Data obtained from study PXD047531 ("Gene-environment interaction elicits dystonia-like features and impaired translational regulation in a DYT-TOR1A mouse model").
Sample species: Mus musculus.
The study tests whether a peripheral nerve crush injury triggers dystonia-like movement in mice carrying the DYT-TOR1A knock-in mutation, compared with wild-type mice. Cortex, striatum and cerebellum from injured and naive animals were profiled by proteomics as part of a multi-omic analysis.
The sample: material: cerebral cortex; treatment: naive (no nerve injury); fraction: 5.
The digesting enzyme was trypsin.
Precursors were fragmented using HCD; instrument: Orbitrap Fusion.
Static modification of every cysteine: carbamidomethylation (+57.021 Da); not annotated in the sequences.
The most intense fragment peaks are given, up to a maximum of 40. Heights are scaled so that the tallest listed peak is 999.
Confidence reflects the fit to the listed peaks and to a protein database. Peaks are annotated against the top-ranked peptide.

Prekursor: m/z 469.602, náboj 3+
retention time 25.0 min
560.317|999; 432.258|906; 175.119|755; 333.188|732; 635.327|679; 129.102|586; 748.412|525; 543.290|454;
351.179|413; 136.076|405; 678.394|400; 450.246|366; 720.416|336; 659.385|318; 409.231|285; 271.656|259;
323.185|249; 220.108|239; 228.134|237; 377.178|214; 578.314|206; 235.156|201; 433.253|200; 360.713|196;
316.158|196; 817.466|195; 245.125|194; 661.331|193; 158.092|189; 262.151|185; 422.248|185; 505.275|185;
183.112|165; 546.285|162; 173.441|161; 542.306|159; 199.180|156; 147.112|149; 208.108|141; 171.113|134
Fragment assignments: 175.119 (y1); 262.151 (y2); 333.188 (y3); 432.258 (y4); 560.317 (y5); 659.385 (y6); 351.179 (b4); 450.246 (b5); 635.327 (b7); 748.412 (b8); 158.092 (y1-NH3); 245.125 (y2-NH3); 542.306 (y5-H2O); 543.290 (y5-NH3); 271.656 (y5-H2O++); 323.185 (a4); 720.416 (a8); 171.113 (int(GL)); 228.134 (int(VQ))
Sequence: AAAHVQGLVQVASR, probability 99%
Chemical formula: C60H103N21O18 | Theoretical neutral mass: 1405.7790 Da | From protein: Acyl-CoA-binding domain-containing protein 6 (Acbd6, Q9D061) | Protein's organism: Mus musculus